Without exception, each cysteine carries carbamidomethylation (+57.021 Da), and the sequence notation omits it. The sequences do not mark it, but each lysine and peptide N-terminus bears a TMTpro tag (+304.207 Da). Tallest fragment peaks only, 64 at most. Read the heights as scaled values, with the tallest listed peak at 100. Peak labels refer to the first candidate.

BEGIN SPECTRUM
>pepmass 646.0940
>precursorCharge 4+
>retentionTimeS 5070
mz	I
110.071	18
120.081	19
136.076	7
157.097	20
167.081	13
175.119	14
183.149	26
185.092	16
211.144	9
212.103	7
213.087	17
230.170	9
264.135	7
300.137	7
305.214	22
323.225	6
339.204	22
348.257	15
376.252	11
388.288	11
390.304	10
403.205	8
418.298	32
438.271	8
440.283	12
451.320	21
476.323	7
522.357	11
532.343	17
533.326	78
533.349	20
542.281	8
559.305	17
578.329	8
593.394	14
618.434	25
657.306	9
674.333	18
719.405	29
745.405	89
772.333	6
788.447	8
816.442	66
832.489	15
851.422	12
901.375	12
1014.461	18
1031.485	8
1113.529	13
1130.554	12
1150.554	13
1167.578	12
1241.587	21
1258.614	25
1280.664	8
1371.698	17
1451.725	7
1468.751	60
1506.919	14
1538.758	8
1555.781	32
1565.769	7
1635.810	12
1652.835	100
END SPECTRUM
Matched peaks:
m/z 157.097: internal PS-CO
m/z 167.081: internal PS-H2O
m/z 175.119: y1
m/z 183.149: internal IP-CO
m/z 185.092: internal PS
m/z 211.144: internal IP
m/z 213.087: internal DP
m/z 305.214: intact tag
m/z 339.204: internal PIQ
m/z 390.304: a1
m/z 403.205: y3
m/z 418.298: b1
m/z 438.271: internal PIQV
m/z 533.326: b2
m/z 542.281: y4-NH3
m/z 559.305: y4
m/z 657.306: y5-NH3
m/z 674.333: y5
m/z 745.405: b4
m/z 772.333: y6-NH3
m/z 788.447: a5
m/z 816.442: b5
m/z 901.375: y7-NH3
m/z 1014.461: y8-NH3
m/z 1031.485: y8
m/z 1113.529: y9-NH3
m/z 1130.554: y9
m/z 1241.587: y10-NH3
m/z 1258.614: y10
m/z 1371.698: y11
m/z 1451.725: y12-NH3
m/z 1468.751: y12
m/z 1538.758: y13-NH3
m/z 1555.781: y13
m/z 1635.810: y14-NH3
m/z 1652.835: y14
Interpretation: IDPDAIPSPIQVIEDDRNNR (prob. 50%) / LDPDAIPSPIQVIEDDRNNR (prob. 50%)
Observed mass: 2580.347 Da

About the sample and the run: Source organism: Rattus norvegicus. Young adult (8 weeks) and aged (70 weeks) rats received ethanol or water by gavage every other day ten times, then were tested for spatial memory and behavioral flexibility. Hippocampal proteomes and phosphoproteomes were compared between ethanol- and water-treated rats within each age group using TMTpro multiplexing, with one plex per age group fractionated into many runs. The sample: material: hippocampus; time: young adult (8 weeks old at start); tmt mix: ethanol gavage and water gavage rats; fraction: 20. Enzyme: trypsin. The instrument used was Q Exactive HF.